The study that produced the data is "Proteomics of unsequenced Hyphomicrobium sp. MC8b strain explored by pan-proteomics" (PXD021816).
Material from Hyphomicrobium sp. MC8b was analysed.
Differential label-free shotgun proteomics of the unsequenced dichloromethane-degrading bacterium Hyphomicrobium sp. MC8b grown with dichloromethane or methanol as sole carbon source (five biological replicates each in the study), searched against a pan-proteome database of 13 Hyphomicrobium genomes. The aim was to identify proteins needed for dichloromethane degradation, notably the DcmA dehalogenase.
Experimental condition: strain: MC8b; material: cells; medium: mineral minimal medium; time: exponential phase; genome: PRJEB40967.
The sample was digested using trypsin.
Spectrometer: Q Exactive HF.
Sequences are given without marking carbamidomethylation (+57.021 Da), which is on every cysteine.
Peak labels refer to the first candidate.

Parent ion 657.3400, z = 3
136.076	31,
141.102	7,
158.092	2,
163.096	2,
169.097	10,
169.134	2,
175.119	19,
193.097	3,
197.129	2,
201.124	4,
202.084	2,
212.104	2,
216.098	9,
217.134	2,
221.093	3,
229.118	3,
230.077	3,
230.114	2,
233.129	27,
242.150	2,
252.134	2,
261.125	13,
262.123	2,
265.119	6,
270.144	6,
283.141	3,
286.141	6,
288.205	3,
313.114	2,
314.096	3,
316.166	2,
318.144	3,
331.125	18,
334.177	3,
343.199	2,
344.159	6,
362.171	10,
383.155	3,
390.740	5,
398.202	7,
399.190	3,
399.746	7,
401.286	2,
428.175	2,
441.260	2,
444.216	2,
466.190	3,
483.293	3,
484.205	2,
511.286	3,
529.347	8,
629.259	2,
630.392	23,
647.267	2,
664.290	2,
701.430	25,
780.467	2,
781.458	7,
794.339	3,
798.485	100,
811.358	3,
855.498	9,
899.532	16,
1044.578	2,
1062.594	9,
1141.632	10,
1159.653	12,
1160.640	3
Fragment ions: 175.12 = y1 +R | 288.21 = y2 +I | 401.29 = y3 +L | 529.35 = y4 +Q | 630.39 = y5 +T | 701.43 = y6 +A | 798.49 = y7 +P | 399.75 = y7^2 | 899.53 = y8 +T | 1062.59 = y9 +Y | 1159.65 = y10 +P | 216.10 = b2 +TN | 331.13 = b3 +D | 664.29 = b6 +LGY | 811.36 = b7 +F | 158.09 = y1-NH3 | 780.47 = y7-H2O | 781.46 = y7-NH3 | 390.74 = y7-H2O^2 | 441.26 = y8-H2O^2 | 1044.58 = y9-H2O | 1141.63 = y10-H2O | 313.11 = b3-H2O | 314.10 = b3-NH3 | 484.21 = b5-NH3 | 647.27 = b6-NH3 | 794.34 = b7-NH3 | 141.10 = int(PA-CO) | 169.10 = int(PA) | 193.10 = int(GY-CO) | 201.12 = int(DL-CO) | 202.08 = int(ND-CO) | 212.10 = int(TQ-H2O) | 221.09 = int(GY) | 229.12 = int(DL) | 230.08 = int(ND) | 230.11 = int(TQ) | 233.13 = int(PY-CO) | 242.15 = int(QL) | 252.13 = int(TPA-H2O) | 261.13 = int(PY) | 265.12 = int(YT) | 270.14 = int(TPA) | 286.14 = int(DLG) | 334.18 = int(LGY) | 343.20 = int(TQL) | 344.16 = int(PYT-H2O) | 362.17 = int(PYT) | 398.20 = int(PATQ) | 511.29 = int(PATQL) | 136.08 = Imm-Y
Match: TNDLGYFPYTPATQLIR - 0.99
Mods: none | Monoisotopic mass: 1968.9945 Da | Mass error: +1.8 ppm | Intensity explained: 91% | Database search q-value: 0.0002 | Protein: Serine--glyoxylate aminotransferase (SAMN04488557_3114, A0A1I7NRR5) | Residues whose order the peaks leave open: T1-N2, L4-Y6